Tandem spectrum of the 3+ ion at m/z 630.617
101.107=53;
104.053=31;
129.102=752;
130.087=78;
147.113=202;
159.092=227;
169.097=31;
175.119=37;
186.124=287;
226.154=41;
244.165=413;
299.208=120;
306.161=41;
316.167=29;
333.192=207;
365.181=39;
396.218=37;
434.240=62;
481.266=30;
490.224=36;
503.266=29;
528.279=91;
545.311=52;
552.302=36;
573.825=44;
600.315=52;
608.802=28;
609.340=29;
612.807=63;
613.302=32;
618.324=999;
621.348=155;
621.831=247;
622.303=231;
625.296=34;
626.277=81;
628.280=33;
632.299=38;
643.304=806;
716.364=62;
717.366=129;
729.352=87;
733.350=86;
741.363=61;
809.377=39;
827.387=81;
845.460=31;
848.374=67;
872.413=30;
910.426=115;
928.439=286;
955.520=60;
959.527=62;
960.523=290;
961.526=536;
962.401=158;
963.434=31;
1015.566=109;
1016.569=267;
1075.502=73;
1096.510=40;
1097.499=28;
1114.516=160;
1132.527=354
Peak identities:
mz,ion
729.352,y7
741.363,b7
365.181,y7^2+
632.299,y6
175.119,y1
490.224,y4
628.280,b6
104.053,immonium M
Suggested sequence: NNRGADLMSDSPAAAEDR [0.90]
Mods: none | Intensity explained: 4% | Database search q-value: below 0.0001 | Source protein: Aspartate--tRNA(Asp/Asn) ligase (aspS, B2UKU7) | Organism: Akkermansia muciniphila | Residues the ladder does not order: N1-D6, M8-S11, A15-D17
Probable co-eluting peptide: KGINDDPSTWK (2+, m/z 630.82): y1 147.113, b2 186.124, b3 299.208, y2 333.192, y3 434.240, b5 528.279, y5 618.324, b6 643.304, y6 733.350, b8 827.387, y7 848.374, b9 928.439, y9 1075.502, b10 1114.516, y10 1132.527

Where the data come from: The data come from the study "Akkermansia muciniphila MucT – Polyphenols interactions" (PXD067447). The sample was sourced from Akkermansia muciniphila ATCC BAA-835. The sample: strain: MucT (ATCC BAA-835); material: cells; medium: basal medium; treatment: vehicle control; time: 12 h. The sample was digested using trypsin. Instrument: Orbitrap Exploris 480; fragmentation: HCD.